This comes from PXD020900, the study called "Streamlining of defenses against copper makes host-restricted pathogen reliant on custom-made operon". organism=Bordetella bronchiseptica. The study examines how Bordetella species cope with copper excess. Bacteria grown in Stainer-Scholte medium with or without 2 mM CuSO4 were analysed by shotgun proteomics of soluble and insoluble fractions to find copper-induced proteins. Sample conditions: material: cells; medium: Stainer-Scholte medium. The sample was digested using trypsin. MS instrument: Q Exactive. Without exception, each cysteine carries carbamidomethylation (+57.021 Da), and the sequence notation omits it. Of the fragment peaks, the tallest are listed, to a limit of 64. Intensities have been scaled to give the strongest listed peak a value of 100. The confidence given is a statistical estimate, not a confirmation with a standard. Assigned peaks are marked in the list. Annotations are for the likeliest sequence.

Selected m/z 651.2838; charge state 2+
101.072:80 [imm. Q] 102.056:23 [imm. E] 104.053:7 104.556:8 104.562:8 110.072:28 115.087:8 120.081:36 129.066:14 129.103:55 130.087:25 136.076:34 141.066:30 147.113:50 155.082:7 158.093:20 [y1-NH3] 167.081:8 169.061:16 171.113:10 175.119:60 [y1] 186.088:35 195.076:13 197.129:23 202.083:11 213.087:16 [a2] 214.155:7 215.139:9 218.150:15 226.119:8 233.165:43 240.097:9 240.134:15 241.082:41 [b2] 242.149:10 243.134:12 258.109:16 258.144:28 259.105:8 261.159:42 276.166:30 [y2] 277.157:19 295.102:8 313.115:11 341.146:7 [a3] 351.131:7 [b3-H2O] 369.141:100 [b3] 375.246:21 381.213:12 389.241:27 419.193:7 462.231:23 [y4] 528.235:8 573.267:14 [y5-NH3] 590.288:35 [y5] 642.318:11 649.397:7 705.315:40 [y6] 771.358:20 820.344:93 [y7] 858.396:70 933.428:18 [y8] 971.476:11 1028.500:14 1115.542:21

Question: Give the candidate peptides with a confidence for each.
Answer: [Gln->pyro-Glu]-QEQIDDQGETR
How sure: confident, 99%